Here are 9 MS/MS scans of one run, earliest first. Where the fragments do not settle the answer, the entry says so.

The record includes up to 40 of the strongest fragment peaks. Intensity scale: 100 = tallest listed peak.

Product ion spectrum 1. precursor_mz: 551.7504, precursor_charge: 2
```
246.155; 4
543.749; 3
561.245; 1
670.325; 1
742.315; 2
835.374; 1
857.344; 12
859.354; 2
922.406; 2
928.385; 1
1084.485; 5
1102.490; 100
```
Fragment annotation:
y2	246.155
b6	742.315
y7-NH3	835.374
b7	857.344
y8-NH3	922.406
b8	928.385
prec	1102.490
Likeliest peptide: YSGYRDN(deam)AR [0.90]

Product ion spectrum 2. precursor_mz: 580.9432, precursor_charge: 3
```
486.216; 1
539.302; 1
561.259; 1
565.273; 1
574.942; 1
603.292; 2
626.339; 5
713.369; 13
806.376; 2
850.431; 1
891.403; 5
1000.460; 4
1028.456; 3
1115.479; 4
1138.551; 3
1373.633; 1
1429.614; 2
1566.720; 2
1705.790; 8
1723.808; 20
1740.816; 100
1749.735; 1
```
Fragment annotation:
y5	539.302
y12-NH3++	561.259
prec-H2O+++	574.942
b5	603.292
y6	626.339
y7	713.369
y8	850.431
b9	891.403
a10	1000.460
b10	1028.456
b11	1115.479
y12	1138.551
b16	1566.720
prec	1740.816
Likeliest peptide: RGPYESGSGHSSGLGHR [0.90]

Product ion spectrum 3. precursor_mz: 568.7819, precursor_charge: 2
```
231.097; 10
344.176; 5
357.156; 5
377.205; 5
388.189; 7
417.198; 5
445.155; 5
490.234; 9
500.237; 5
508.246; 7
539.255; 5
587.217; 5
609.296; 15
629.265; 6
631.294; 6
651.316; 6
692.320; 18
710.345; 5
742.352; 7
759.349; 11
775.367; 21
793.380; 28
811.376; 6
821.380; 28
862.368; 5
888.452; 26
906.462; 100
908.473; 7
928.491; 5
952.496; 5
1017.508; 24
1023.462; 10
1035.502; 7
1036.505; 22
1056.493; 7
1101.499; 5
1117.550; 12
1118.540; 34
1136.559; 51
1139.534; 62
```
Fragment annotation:
b2	231.097
b3	344.176
y3	377.205
y7-H2O++	388.189
y4-H2O	490.234
y4	508.246
y5	609.296
y6	692.320
b7-H2O	742.352
y7-H2O	775.367
y7	793.380
y8-H2O	888.452
y8	906.462
y9-H2O	1017.508
y9	1035.502
prec	1136.559
Likeliest peptide: TELTT(-h2o)TMTEK [0.45]; else TELT(-h2o)TTMTEK [0.40]
Localization is not certain.

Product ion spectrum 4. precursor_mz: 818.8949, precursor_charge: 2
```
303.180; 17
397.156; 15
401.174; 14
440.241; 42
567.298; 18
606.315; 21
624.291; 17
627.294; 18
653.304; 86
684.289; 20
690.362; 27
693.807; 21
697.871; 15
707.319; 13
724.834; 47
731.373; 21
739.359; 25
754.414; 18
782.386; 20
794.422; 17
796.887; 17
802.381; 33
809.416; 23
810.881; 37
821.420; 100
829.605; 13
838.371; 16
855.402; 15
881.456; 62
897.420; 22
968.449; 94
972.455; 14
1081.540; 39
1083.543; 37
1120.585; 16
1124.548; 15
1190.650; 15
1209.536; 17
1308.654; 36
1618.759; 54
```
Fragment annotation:
y3	303.180
y4	440.241
y7	782.386
b9-NH3	838.371
b9	855.402
y8	897.420
y9	968.449
y10	1081.540
Likeliest peptide: GAANNQLADENVHGAR [0.90]

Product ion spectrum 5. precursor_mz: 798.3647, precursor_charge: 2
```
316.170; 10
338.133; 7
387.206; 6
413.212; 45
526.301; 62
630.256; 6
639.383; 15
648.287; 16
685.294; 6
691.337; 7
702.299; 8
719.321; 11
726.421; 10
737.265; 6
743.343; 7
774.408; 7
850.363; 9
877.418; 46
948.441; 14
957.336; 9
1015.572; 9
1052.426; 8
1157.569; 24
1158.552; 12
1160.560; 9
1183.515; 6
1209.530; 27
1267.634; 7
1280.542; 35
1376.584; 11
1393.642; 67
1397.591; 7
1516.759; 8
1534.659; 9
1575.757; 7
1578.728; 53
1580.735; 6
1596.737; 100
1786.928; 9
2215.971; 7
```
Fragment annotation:
b3	316.170
b4	387.206
y3	413.212
y4	526.301
y5	639.383
b6	648.287
b7-NH3	702.299
b7	719.321
y6	726.421
y7	877.418
y8	948.441
b9	957.336
b10-H2O	1052.426
b11	1183.515
y10	1209.530
y11	1280.542
y12	1393.642
Likeliest peptide: AMLANM(ox)AC(triox)SLIEHK [0.90]

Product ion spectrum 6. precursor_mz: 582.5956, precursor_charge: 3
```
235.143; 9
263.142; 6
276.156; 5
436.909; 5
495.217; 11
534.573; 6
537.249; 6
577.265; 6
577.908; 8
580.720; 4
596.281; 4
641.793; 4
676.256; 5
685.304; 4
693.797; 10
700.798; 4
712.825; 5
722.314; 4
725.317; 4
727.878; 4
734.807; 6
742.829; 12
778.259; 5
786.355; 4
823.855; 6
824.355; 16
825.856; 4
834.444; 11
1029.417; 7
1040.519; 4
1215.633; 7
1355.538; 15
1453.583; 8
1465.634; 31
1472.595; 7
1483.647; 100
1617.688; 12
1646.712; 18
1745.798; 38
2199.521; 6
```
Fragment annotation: none made
Likeliest peptide: no peptide assigned

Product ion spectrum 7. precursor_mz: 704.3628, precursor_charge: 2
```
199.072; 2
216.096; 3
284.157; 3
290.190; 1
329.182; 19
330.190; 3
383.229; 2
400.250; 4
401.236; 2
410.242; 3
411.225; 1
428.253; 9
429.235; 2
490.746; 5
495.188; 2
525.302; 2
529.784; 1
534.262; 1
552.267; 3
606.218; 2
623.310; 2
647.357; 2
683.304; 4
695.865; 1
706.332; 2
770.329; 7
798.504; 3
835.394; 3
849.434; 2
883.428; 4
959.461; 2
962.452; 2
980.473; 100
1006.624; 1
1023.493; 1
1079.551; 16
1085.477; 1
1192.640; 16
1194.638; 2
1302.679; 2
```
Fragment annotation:
b2-NH3	199.072
b2	216.096
b3	329.182
b4-H2O	410.242
b4-NH3	411.225
b4	428.253
y8++	490.746
int. SMFE	495.188
b5	525.302
y4-H2O	534.262
y4	552.267
y5	683.304
y6	770.329
y7	883.428
y8-H2O	962.452
y8	980.473
y9	1079.551
y10	1192.640
y11-H2O	1302.679
Likeliest peptide: SQIVPISMFEEK [0.99]

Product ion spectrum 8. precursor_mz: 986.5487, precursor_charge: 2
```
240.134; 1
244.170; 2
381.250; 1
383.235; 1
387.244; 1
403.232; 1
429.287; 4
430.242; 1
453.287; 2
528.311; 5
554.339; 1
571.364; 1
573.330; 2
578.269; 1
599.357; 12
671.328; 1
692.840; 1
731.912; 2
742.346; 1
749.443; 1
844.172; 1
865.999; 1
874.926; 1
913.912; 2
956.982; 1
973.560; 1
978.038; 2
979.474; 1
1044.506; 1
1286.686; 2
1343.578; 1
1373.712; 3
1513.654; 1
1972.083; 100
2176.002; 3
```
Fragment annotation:
y2	244.170
b5	528.311
a6	571.364
y5	573.330
b6	599.357
b8-H2O	749.443
prec-NH3++	978.038
b13	1286.686
y13	1373.712
prec	1972.083
Likeliest peptide: FPVLAAPAVTFGDITEVPK [0.60]

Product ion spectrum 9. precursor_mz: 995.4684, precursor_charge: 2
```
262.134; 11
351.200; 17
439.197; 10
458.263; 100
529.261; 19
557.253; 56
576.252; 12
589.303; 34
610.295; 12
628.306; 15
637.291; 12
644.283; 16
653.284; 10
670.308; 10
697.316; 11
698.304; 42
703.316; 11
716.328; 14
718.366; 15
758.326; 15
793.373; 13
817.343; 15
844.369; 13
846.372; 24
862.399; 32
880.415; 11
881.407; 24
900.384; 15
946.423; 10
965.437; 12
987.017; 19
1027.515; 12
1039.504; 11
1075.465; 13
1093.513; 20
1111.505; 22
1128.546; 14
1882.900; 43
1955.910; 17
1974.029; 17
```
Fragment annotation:
int. FYQ	439.197
y5	458.263
a5	529.261
b5	557.253
y6	589.303
b6	644.283
b7-H2O	697.316
b7-NH3	698.304
b8-H2O	844.369
b8	862.399
y8	880.415
b9-NH3	946.423
y10-NH3	1111.505
y10	1128.546
b17-H2O	1882.900
Likeliest peptide: VDDNLSAFTFYQMPVTAA [0.90]

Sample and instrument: The sample is from Flavobacterium johnsoniae. Proteins were digested with trypsin. Measured on timsTOF Pro.